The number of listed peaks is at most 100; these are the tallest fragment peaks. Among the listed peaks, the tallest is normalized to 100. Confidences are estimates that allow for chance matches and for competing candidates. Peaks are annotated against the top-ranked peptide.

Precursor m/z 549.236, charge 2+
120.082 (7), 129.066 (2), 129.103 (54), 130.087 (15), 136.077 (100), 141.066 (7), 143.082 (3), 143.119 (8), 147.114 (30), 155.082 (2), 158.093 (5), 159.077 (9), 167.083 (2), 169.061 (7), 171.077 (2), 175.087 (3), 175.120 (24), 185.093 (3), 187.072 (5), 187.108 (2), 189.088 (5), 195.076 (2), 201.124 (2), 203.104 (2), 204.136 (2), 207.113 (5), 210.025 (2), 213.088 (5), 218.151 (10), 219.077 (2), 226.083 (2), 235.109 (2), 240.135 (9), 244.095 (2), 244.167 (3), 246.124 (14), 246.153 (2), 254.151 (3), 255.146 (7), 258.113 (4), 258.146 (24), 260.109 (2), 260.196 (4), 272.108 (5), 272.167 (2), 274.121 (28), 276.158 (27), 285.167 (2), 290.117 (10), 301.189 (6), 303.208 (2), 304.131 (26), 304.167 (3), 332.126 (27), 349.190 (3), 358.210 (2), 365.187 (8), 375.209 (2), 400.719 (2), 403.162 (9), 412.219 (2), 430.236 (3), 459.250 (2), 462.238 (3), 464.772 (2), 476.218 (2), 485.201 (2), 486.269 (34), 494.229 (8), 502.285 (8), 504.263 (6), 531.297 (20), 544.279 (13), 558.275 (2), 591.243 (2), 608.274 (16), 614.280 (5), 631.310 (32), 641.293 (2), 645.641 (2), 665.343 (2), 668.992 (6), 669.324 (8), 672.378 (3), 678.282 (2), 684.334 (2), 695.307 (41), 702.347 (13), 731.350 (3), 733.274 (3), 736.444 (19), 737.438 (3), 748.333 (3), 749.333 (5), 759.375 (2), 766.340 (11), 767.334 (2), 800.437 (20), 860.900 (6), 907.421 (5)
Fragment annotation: 147.114: y1 +K, 218.151: y2 +A, 365.187: y3 +M[Oxidation], 494.229: y4 +E, 608.274: y5 +N, 695.307: y6 +S, 766.340: y7 +A, 169.061: b2 +[Gln->pyro-Glu]-QG, 332.126: b3 +Y, 403.162: b4 +A, 733.274: b7 +SNE, 129.103: y1-H2O, 130.087: y1-NH3, 201.124: y2-NH3, 301.189: y3-CH4SO, 476.218: y4-H2O, 544.279: y5-CH4SO, 591.243: y5-NH3, 631.310: y6-CH4SO, 678.282: y6-NH3, 702.347: y7-CH4SO, 748.333: y7-H2O, 485.201: y9-NH3(2+), 141.066: a2, 304.131: a3, 136.077: immonium Y
Ranking:
1. [Gln->pyro-Glu]-QGYASNEM[Oxidation]AK (confidence 0.99)
Modifications: cyclisation to pyroglutamate on the N-terminus and oxidation on M8; Molecular formula: C45H68N12O18S; Monoisotopic mass: 1096.4495 Da; Backbone bonds with an ion: 8 of 9; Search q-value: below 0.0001; Measured neutral mass: 1096.457 Da

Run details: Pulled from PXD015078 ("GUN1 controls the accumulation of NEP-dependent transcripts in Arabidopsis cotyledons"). The biological source of the sample is Arabidopsis thaliana. Sample details: strain: Col-0; genotype: wild type; material: seedlings (cotyledons); treatment: lincomycin; time: 6 days after sowing; extract: soluble protein fraction. Proteins were subjected to digestion with trypsin. Measurements were performed with Q Exactive as the instrument.